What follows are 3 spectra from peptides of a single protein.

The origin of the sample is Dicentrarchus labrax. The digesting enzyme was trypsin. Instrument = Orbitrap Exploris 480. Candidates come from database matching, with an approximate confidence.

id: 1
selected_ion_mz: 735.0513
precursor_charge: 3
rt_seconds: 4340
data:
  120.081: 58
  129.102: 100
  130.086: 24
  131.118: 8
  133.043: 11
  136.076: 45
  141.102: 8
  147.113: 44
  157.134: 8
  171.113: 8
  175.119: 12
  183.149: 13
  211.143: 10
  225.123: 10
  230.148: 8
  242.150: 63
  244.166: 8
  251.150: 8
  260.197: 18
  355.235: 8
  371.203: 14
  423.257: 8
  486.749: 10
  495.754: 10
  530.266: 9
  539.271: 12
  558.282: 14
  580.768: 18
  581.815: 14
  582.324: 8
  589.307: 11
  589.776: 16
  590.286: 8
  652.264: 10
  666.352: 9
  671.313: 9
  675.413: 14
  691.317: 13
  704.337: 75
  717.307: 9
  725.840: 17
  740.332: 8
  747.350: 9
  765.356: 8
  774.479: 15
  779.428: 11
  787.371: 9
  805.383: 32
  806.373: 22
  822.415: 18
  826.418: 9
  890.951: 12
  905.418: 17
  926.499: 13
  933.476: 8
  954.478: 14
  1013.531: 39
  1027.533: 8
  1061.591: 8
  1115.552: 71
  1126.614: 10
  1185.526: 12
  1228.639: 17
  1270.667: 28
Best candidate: RVDFADTKGSISFINEYIK, secure, 99%
Peak annotations:
| m/z | ion |
|---|---|
| 129.102 | y1-18 |
| 704.337 | b6 |
| 120.081 | b2-17^2+ |
| 136.076 | imm Y |
| 147.113 | y1 |
| 1013.531 | y8 |
| 805.383 | b7 |
| 1270.667 | y11 |
| 130.086 | y1-17 |
| 260.197 | y2 |
| 371.203 | b3 |
| 926.499 | y7 |
| 539.271 | b10^2+ |
| 890.951 | b16^2+ |
| 589.307 | b5 |
| 779.428 | y6 |
| 486.749 | b9-18^2+ |
| 495.754 | b9^2+ |
| 1126.614 | y9 |
| 787.371 | b7-18 |
| 826.418 | b15^2+ |
| 530.266 | b10-18^2+ |
| 666.352 | y5 |
| 933.476 | b8 |
| 230.148 | internal TK |
| 423.257 | y3 |

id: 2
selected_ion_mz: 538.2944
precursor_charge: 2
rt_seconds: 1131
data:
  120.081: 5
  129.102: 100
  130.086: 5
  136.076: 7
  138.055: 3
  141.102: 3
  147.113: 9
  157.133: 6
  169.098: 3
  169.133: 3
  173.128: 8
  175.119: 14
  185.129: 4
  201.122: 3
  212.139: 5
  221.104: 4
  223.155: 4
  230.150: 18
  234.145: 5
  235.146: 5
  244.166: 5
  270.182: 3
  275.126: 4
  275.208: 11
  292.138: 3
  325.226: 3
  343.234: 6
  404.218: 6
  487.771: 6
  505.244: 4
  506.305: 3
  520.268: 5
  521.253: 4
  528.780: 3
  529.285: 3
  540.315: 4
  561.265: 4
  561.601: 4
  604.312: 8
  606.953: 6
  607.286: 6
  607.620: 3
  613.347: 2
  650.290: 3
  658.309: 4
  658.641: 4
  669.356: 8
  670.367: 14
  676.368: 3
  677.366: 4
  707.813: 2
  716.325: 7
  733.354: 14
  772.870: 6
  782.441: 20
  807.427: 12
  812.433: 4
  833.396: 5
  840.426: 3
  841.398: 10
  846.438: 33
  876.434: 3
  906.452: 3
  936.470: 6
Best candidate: TKLEVNM(ox)PK, secure, 99%
Peak annotations:
| m/z | ion |
|---|---|
| 129.102 | y1-18 |
| 846.438 | y7 |
| 782.441 | y7-64 |
| 230.150 | b2 |
| 733.354 | y6 |
| 147.113 | y1 |
| 604.312 | y5 |
| 669.356 | y6-64 |
| 716.325 | y6-17 |
| 487.771 | y8^2+ |
| 343.234 | b3 |
| 244.166 | y2 |
| 130.086 | y1-17 |
| 212.139 | b2-18 |
| 505.244 | y4 |
| 540.315 | y5-64 |
| 529.285 | p-18^2+ |
| 325.226 | b3-18 |

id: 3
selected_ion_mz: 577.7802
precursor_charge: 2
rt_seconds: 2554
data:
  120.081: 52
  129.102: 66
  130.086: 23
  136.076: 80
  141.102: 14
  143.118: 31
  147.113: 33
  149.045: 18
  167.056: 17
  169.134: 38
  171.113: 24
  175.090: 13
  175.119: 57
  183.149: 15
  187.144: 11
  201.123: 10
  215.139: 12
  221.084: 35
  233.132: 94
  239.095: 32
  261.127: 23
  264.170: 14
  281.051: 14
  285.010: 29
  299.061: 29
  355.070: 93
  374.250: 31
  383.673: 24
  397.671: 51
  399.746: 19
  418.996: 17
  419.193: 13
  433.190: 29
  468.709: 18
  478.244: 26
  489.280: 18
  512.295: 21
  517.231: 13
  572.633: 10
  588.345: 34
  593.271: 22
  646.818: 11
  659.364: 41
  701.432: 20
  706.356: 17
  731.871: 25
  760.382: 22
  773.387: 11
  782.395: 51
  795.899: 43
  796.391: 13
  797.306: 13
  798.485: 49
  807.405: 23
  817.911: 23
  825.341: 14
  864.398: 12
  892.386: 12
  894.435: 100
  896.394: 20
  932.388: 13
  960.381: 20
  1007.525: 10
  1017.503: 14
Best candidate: M(ox)ISTLDAMTR, secure, 99%
Peak annotations:
| m/z | ion |
|---|---|
| 894.435 | y8 |
| 233.132 | a2 |
| 175.119 | y1 |
| 478.244 | y4 |
| 261.127 | b2 |
| 807.405 | y7 |
| 593.271 | y5 |
| 706.356 | y6 |
| 1007.525 | y9 |

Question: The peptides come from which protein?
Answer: Serpin peptidase inhibitor, clade A (alpha-1 antiproteinase, antitrypsin), member 10b (serpina10b, A0A8C4EM21).

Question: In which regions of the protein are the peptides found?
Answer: RVDFADTKGSISFINEYIK (177-195), MISTLDAMTR (205-214), TKLEVNMPK (316-324).

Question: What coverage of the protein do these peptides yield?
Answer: 9% of the protein: 38 of 428 residues.